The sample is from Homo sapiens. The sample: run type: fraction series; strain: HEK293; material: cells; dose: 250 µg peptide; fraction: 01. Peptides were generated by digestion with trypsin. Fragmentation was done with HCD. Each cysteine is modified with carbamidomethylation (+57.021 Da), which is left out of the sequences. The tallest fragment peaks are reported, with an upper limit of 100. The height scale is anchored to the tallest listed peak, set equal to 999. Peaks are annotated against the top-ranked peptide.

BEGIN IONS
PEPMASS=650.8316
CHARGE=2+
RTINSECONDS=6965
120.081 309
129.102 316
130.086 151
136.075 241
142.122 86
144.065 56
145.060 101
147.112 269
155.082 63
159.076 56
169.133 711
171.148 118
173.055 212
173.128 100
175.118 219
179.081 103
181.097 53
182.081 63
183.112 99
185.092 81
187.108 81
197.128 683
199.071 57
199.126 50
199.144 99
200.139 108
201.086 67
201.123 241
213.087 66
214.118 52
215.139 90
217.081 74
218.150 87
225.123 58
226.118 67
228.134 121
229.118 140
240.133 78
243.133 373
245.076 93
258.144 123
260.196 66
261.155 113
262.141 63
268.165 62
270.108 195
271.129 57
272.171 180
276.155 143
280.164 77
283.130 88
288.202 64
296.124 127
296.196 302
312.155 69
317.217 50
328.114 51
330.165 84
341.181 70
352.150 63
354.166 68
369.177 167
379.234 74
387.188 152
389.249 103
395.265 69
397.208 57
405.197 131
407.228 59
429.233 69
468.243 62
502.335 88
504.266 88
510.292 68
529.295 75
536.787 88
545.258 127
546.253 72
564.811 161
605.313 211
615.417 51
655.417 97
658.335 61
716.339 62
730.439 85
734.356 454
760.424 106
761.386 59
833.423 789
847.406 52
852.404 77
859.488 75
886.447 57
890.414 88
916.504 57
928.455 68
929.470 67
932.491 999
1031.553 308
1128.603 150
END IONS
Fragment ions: y1 +K = 147.112, y2 +E = 276.155, y3 +E = 405.197, y4 +V = 504.266, y5 +T = 605.313, y6 +E = 734.356, y7 +V = 833.423, y8 +V = 932.491, y9 +V = 1031.553, y10 +P = 1128.603, y10++ = 564.811, b1 +[Carbamyl]-E = 173.055, b2 +P = 270.108, b3 +V = 369.177, b4 +V = 468.243, y1-H2O = 129.102, y1-NH3 = 130.086, y2-H2O = 258.144, y3-H2O = 387.188, y6-H2O = 716.339, a1 = 145.060, a3 = 341.181, PVV internal = 296.196, VET-H2O internal = 312.155, VET internal = 330.165, PVVV internal = 395.265, VVET internal = 429.233
Putative IDs:
- [Carbamyl]-EPVVVETVEEK (prob. 0.99)
Modified residues: carbamylation on the N-terminus
Calculated monoisotopic mass: 1299.6558 Da
Precursor mass error: -5.5 ppm
From protein: Large ribosomal subunit protein mL50 (MRPL50, Q8N5N7)
Protein positions: 35-45
Stretches of unproven order: none